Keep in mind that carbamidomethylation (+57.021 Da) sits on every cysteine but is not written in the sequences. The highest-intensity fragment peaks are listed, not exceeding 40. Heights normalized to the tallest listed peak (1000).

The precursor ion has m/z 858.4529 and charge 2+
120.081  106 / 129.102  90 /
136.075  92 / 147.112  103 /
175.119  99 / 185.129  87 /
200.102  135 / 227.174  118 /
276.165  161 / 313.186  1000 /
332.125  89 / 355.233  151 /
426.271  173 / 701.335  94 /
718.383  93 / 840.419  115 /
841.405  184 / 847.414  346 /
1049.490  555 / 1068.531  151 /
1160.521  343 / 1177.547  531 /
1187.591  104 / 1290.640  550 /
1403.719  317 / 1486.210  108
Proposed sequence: IAQLLQW[Oxidation]EQSEQVK
Confidence in the match: 0.90
Close rivals: none
Modified residues: oxidation on W7; Calculated monoisotopic mass: 1714.8890 Da; Matched intensity: 81%; Cleavages seen: 8 of 13; Observed mass: 1714.891 Da; Order taken from the database: I1-A2, Q9-V13
Peak assignments:
120.081  106 = ? / 129.102  90 = y1-H2O /
136.075  92 = ? / 147.112  103 = y1 /
175.119  99 = ? / 185.129  87 = b2 /
200.102  135 = int. AQ / 227.174  118 = int. LL /
276.165  161 = ? / 313.186  1000 = b3 /
332.125  89 = int. W[Oxidation]E / 355.233  151 = int. QLL /
426.271  173 = b4 / 701.335  94 = y6-NH3 /
718.383  93 = y6 / 840.419  115 = ? /
841.405  184 = ? / 847.414  346 = y7 /
1049.490  555 = y8 / 1068.531  151 = ? /
1160.521  343 = y9-NH3 / 1177.547  531 = y9 /
1187.591  104 = ? / 1290.640  550 = y10 /
1403.719  317 = y11 / 1486.210  108 = ?

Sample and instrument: The digest was prepared with trypsin. Which instrument? Q Exactive Plus.